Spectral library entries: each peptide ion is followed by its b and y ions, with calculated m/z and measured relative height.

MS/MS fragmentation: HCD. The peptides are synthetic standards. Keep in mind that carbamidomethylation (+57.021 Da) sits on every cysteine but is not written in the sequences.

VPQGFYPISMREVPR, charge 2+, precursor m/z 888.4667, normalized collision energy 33
175.119	35	y1
197.128	11	b2
272.172	30	y2
371.240	25	y3
382.208	9	b4
529.277	15	b5
542.800	14	y9²⁺
624.332	11	y10²⁺
692.340	14	b6
790.406	13	y13²⁺
838.932	100	y14²⁺
1084.593	28	y9
1247.656	13	y10
1276.651	9	b11
1405.693	19	b12

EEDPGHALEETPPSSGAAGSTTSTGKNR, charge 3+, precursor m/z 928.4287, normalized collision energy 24
259.092	2	b2
289.162	2	y2
374.119	2	b3
382.206	2	y7²⁺
432.730	2	y8²⁺
474.278	3	y4
504.757	7	y10²⁺
540.276	10	y11²⁺
575.326	3	y5
575.794	4	y12²⁺
604.305	5	y13²⁺
647.821	6	y14²⁺
662.358	6	y6
665.253	10	b6
701.810	2	b13²⁺
736.290	12	b7
739.863	4	y16²⁺
763.406	7	y7
788.390	100	y17²⁺
817.352	6	b16²⁺
838.914	16	y18²⁺
849.374	8	b8
852.871	8	b17²⁺
864.453	8	y8
888.390	9	b18²⁺
903.435	9	y19²⁺
951.485	7	y9
960.416	3	b20²⁺
967.956	15	y20²⁺
978.416	3	b9
1008.507	21	y10
1024.498	18	y21²⁺
1060.017	18	y22²⁺
1079.544	12	y11
1107.459	8	b10
1150.581	3	y12
1205.583	3	y25²⁺
1207.603	6	y13
1208.507	25	b11
1294.635	4	y14
1478.719	5	y16

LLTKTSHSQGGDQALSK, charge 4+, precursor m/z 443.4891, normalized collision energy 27
147.113	27	y1
174.118	6	y3²⁺
209.637	6	y4²⁺
227.175	22	b2
234.145	85	y2
273.666	1	y5²⁺
328.223	5	b3
332.854	1	b9³⁺
347.229	94	y3
351.861	2	b10³⁺
370.868	1	b11³⁺
391.232	2	b7²⁺
409.211	4	b12³⁺
418.266	57	y4
498.777	8	b9²⁺
515.594	3	y15³⁺
527.288	13	b10²⁺
542.281	3	b16³⁺
546.325	4	y5
553.288	1	y16³⁺
555.799	16	b11²⁺
557.366	1	b5
613.312	100	b12²⁺
658.315	2	y13²⁺
661.352	2	y6
677.341	49	b13²⁺
712.860	9	b14²⁺
775.394	1	y8
781.457	5	b7
868.489	3	b8
996.547	1	b9
1225.617	1	b12

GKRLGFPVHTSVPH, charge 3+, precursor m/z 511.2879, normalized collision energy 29
156.077	100	y1
253.130	44	y2
339.172	23	y6²⁺
378.729	19	b7²⁺
428.264	7	b8²⁺
437.233	3	y8²⁺
439.230	5	y4
496.793	19	b9²⁺
540.278	16	y5
547.317	5	b10²⁺
590.833	6	b11²⁺
640.367	14	b12²⁺
677.337	9	y6
688.893	5	b13²⁺
855.520	17	b8

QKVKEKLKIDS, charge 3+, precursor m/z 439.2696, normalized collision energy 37
106.050	100	y1
221.077	59	y2
334.161	8	y3
356.229	8	b3
371.235	10	b6²⁺
462.256	38	y4
480.790	21	y8²⁺
575.340	41	y5
703.435	23	y6
832.477	17	y7
854.546	8	b7